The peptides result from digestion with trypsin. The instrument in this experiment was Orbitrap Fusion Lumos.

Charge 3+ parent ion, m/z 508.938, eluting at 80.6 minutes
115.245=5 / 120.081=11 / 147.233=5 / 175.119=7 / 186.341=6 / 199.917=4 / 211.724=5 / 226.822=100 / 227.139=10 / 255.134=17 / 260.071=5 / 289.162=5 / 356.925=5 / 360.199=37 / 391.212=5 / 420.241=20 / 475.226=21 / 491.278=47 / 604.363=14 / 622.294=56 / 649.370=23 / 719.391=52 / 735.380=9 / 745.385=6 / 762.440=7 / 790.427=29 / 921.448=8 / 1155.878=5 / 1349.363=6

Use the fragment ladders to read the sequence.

The precursor appears at m/z 508.938 with charge 3+; its neutral mass is 1523.792 Da.

y series, read from the C-terminus, beginning at water plus a proton (19.018):
y1 175.119: +156.101 = R
y2 289.162: +114.043 = N
y3 360.199: +71.037 = A
y4 475.226: +115.027 = D
y5 622.294: +147.068 = F
y6 735.380: +113.086 = L/I
y? 921.448: +186.068 = tentatively W, or A + D, or E + G, order unknown
Taking the last y ion from MH+ leaves 603.35 = tentatively L/I + W, after taking off the terminal +304.21, order unknown

b-ion ladder, read starting at the N-terminus, from a single proton (1.007):
b1 420.241: +419.234 = D with the terminal +304.21
b2 491.278: +71.037 = A
b3 604.363: +113.085 = L/I
b4 719.391: +115.028 = D
b5 790.427: +71.036 = A

The matched peptide reads [+304.2071]-DAIDALFDANR and has a calculated mass of 1523.790 Da. The mass differences alone cannot distinguish L from I.

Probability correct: 99%
Matched peaks: 120.081: imm F, 175.119: y1, 289.162: y2, 360.199: y3, 420.241: b1, 475.226: y4, 491.278: b2, 604.363: b3, 622.294: y5, 719.391: b4, 735.380: y6, 790.427: b5, 921.448: y8